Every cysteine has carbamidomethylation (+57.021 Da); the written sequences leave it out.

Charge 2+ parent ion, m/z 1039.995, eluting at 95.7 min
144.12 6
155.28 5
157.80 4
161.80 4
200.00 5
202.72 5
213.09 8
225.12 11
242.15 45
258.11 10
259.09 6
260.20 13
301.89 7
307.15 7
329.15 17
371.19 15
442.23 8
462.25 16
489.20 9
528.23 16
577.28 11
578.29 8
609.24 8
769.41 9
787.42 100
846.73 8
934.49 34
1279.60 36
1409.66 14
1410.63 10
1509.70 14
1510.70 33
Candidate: IQEAQTETDEFPLDSDLK
Est. probability: 99%
Not ruled out: none found
Modified residues: none
Theoretical neutral mass: 2077.9692 Da
Intensity explained: 73%
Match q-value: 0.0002
Residues the ladder does not order: I1-Q2, T6-E7, T8-E10, P12-L13, S15-D16, L17-K18
Fragment annotation: 787.42 = y7; 242.15 = b2; 1279.60 = y11; 934.49 = y8; 329.15 = internal QEA; 528.23 = internal PLDSD; 462.25 = y4; 371.19 = b3; 1509.70 = y13; 260.20 = y2; 577.28 = y5; 225.12 = b2-NH3; 258.11 = internal QE; 769.41 = y7-H2O; 489.20 = internal DEFP; 442.23 = b4

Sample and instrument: Organism(s): Mytilus edulis. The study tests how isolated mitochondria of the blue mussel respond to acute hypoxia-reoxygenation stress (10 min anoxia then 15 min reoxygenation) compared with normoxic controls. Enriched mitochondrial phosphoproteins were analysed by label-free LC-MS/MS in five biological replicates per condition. Conditions of this sample: material: digestive gland mitochondria; extract: phosphoprotein enrichment; treatment: normoxic control. Digested with trypsin. MS instrument: Q Exactive.